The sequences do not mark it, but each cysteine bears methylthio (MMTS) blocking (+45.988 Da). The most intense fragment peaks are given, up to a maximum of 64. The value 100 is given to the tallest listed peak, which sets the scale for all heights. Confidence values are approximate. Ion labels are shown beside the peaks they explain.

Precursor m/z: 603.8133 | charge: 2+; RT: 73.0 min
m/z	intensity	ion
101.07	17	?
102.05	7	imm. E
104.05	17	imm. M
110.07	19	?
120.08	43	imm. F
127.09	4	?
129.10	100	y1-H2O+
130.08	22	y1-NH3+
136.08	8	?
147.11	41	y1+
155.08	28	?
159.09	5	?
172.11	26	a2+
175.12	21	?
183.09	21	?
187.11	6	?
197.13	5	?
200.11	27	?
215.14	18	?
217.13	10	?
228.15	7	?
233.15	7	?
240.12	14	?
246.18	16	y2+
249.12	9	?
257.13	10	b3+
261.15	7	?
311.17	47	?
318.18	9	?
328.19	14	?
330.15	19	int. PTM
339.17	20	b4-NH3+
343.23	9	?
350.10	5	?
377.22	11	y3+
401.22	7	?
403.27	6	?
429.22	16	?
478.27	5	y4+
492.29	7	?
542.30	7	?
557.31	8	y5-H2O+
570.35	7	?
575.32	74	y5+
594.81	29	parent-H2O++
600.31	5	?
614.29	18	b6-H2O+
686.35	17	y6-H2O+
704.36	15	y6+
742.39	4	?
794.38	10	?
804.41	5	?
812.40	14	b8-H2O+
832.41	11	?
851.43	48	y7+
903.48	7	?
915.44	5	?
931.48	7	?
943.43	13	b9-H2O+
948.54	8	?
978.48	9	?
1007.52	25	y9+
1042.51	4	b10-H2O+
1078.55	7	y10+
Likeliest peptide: QAGVFEPTMVK (0.99)
PTMs: none; Elemental formula: C54H87N13O16S; Explained intensity: 58%; Bonds covered: 10 of 10; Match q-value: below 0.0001; From protein: T-complex protein 1 subunit alpha (TCP1, Q5ZMG9); Position in protein: 503-513; Organism: Gallus gallus; Order not fixed by the main ion series: none

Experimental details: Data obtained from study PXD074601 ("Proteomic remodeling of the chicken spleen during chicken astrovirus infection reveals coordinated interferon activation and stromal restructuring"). Organism(s): Gallus gallus. Experimental condition: strain: specific-pathogen-free White Leghorn; material: spleen; time: 4 days post-infection. The peptides result from digestion with trypsin. For these measurements the instrument was Q Exactive.